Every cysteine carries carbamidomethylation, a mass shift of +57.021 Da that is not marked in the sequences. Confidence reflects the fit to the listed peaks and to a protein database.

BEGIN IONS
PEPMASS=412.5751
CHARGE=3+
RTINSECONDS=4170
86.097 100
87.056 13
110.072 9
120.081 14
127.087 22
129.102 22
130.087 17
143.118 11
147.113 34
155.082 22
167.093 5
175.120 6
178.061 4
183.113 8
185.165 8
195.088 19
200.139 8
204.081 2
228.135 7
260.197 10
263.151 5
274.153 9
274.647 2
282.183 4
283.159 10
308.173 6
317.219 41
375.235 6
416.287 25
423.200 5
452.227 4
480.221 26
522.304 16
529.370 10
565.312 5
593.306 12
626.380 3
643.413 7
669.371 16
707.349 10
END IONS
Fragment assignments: 86.097: immonium L/I, 317.219: y3, 147.113: y1, 480.221: b5, 416.287: y4, 129.102: y1-H2O, 195.088: b2, 130.087: y1-NH3, 87.056: immonium N, 593.306: b6, 529.370: y5, 707.349: b7, 260.197: y2, 110.072: immonium H, 200.139: internal-LN-CO, 643.413: y6, 228.135: internal-LN, 308.173: b3, 565.312: a6, 423.200: b4, 167.093: a2, 452.227: a5
Plausible peptides:
- GHLDGLNLVGLK (prob. 99%)
Mods: none | Molecular formula: C55H94N16O16 | Share of listed intensity explained: 70% | Backbone bonds with an ion: 10 of 11 | Protein: Acyl-[acyl-carrier-protein]--UDP-N-acetylglucosamine O-acyltransferase (lpxA, A1B8X9) | Residues: 190-201 | Species: Paracoccus denitrificans | Measured neutral mass: 1234.703 Da

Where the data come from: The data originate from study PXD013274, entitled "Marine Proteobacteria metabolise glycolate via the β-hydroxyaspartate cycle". Sample: Paracoccus denitrificans PD1222. The sample: strain: PD1222; material: cells; time: mid-exponential phase; extract: SDS lysate, tryptic peptides (SP3). Proteolysis: trypsin. Spectra were acquired on Q Exactive.